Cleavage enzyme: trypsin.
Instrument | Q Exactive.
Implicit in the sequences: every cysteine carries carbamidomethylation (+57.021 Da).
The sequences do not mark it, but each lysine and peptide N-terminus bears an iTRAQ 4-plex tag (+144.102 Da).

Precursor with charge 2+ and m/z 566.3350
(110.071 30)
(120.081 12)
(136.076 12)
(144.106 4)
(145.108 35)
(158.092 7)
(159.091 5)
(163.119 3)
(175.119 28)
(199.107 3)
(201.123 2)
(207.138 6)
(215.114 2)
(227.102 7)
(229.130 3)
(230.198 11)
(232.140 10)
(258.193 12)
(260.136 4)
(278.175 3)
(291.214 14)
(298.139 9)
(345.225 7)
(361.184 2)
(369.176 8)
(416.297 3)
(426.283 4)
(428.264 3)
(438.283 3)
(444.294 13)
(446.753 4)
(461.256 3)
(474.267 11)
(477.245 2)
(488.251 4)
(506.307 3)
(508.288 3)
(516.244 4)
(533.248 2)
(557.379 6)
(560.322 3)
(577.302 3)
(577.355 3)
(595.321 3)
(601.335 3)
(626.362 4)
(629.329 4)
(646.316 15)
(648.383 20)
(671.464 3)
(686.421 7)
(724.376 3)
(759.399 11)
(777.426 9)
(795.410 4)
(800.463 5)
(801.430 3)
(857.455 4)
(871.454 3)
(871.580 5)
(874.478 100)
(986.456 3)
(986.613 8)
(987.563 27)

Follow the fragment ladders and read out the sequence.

The neutral mass calculated from the precursor m/z 566.3350 and charge 2+ is 1130.655 Da.

The y ladder begins at 19.018 (water plus a proton) and is read from the C-terminus:
y1 175.119: +156.101 = R
y? 506.307: +331.188 = a gap (residues unknown)
y? 648.383: +142.076 = possibly A + A
y? 777.426: +129.043 = E
y? 874.478: +97.052 = P
MH+ minus the last y ion: 257.18 = L/I with the terminal +144.10

b ions: N-terminus first, starting mass one proton (1.007):
b1 258.193: +257.186 = L/I with the terminal +144.10
b? 626.362: +368.169 = a gap (residues unknown)

Sequence with mass gaps: LPE[142.076 Da][331.188 Da]R. Each L may be isoleucine.

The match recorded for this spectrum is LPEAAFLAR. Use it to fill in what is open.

AA accounts for the 142.076 gap (calc. 142.074).
FLA accounts for the 331.188 gap (calc. 331.190).
Calculated mass 1130.657 Da; observed 1130.655 Da.

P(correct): 0.99
Fragment matches:
874.478,y8
145.108,tag ion
175.119,y1
648.383,y6
258.193,b1
120.081,immonium F
230.198,a1
298.139,internal PEA
777.426,y7
369.176,internal PEAA
158.092,y1-NH3
629.329,internal PEAAFL
857.455,y8-NH3
626.362,b5
516.244,internal PEAAF
506.307,y4
229.130,y2-NH3
560.322,y5-NH3